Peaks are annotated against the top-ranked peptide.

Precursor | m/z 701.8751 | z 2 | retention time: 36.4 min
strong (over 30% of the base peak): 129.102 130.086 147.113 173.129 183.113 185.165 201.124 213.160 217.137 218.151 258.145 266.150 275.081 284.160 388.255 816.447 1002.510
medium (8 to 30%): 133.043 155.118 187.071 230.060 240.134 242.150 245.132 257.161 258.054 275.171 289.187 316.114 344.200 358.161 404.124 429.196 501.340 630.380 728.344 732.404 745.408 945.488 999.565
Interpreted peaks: 147.113 y1, 275.171 y2, 388.255 y3, 501.340 y4, 630.380 y5, 745.408 y6, 816.447 y7, 945.488 y8, 1002.510 y9, 201.124 b2, 129.102 y1-H2O, 130.086 y1-NH3, 257.161 y2-H2O, 258.145 y2-NH3, 183.113 b2-H2O, 284.160 b3-H2O, 173.129 a2, 187.071 internal GE, 242.150 internal LQ, 316.114 internal EAD, 358.161 internal DEL, 429.196 internal ADEL
First choice: ISTVGEADELLQK 0.99
Error: +0.4 ppm
Matched intensity: 60%
Bonds covered: 10 of 12
Protein: Disintegrin and metalloproteinase domain-containing protein 32 (ADAM32, Q8TC27)
Neutral mass: 1401.736 Da

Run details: The sample was obtained from Homo sapiens. Conditions of this sample: material: ejaculated spermatozoa. The protease here was trypsin. How were the ions fragmented? By HCD.